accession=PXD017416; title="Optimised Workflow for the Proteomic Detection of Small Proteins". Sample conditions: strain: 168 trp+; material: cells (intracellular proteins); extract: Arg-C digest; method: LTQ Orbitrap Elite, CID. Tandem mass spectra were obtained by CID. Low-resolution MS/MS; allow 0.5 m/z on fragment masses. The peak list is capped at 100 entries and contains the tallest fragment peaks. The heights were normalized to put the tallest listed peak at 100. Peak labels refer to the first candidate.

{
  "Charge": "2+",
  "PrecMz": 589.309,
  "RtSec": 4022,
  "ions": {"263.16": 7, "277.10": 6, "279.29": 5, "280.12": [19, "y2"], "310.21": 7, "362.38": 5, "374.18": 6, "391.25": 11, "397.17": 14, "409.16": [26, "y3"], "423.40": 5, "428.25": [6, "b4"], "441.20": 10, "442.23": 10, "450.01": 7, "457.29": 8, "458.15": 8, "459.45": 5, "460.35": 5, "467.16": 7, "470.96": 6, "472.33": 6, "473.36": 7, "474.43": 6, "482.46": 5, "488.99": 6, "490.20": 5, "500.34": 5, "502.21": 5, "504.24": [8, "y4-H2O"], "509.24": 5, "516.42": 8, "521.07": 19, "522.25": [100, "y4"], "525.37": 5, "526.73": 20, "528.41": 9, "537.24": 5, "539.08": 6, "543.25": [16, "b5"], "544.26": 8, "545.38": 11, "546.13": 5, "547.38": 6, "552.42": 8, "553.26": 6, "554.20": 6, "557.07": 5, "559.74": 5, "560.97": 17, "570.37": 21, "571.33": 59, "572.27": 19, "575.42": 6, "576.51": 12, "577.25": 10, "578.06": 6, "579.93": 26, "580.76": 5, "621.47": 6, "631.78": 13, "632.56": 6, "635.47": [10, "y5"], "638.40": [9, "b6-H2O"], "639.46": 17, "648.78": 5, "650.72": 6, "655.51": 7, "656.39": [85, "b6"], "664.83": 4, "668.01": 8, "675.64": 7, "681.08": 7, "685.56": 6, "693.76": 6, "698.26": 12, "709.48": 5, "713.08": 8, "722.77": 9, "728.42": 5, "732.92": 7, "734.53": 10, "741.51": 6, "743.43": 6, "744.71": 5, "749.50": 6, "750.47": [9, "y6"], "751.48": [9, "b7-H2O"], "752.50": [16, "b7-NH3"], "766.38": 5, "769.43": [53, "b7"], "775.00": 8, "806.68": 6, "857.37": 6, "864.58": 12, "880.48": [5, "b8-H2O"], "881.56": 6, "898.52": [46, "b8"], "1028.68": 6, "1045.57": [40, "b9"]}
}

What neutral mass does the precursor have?
Computed: 1176.603 Da. Method: (m/z − 1.00728) × 2.

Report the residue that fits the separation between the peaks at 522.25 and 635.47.
The residue mass of leucine or isoleucine (L/I) is 113.08, which matches the gap of 113.22.

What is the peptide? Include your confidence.
SLLNDILEFN
Estimated confidence: firm, 99%
Not ruled out: n/a

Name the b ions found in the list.
b4, b5, b6, b7, b8 and b9.